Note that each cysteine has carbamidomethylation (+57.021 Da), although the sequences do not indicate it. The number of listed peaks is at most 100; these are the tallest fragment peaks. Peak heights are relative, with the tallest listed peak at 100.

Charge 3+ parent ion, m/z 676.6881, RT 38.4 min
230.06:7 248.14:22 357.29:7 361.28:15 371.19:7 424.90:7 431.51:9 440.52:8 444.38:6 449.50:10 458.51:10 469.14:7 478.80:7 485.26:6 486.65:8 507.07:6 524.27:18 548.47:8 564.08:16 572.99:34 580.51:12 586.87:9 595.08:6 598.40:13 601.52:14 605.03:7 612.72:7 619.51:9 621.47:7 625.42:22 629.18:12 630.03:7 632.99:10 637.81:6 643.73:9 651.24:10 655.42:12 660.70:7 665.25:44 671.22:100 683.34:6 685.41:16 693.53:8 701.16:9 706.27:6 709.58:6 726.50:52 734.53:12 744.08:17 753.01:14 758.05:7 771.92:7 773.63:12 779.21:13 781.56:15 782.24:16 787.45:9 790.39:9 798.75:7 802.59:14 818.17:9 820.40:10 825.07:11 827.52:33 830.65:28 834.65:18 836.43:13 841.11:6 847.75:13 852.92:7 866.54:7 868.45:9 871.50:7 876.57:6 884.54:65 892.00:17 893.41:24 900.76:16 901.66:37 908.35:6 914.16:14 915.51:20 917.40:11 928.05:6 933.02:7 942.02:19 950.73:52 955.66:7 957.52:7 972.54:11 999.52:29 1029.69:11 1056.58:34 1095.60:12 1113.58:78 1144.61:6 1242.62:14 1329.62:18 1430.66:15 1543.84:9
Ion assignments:
y2 +TK 248.14
y3 +I 361.28
y4 +Y 524.27
y5 +T 625.42
y6 +T 726.50
y7 +T 827.52
y8 +G 884.54
y9 +D 999.52
y10 +G 1056.58
y11 +G 1113.58
y12 +E 1242.62
y13 +S 1329.62
y13^2 665.25
y14 +T 1430.66
y15 +I 1543.84
y16^2 +K 836.43
y18^2 +VE 950.73
b3 +KVE 357.29
b4 +K 485.26
b5 +I 598.40
b8 +TSE 915.51
b8^2 458.51
b9 +G 972.54
b10 +G 1029.69
b11 +D 1144.61
b11^2 572.99
b12^2 +G 601.52
b15^2 +TTT 753.01
b16^2 +Y 834.65
y8-H2O 866.54
y11-H2O 1095.60
y11-H2O^2 548.47
y17-H2O^2 892.00
b5-H2O 580.51
b14-H2O^2 693.53
b15-H2O^2 744.08
Possible sequences:
1. KVEKITSEGGDGTTTYITK (99%)
Molecular formula: C87H146N22O33; Calculated mass: 2027.0423 Da; Precursor mass error: +0.1 ppm; Matched intensity: 51%; From protein: Neurofilament medium polypeptide (NEFM, A0A6J0SBA8); Location: 878-896; Precursor neutral mass: 2027.042 Da

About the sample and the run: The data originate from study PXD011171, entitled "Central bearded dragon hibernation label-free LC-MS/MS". Sample origin: Pogona vitticeps. Protein digestion was performed with trypsin. The measurements were made on Orbitrap Fusion Lumos. Fragment tolerance: 0.5 m/z.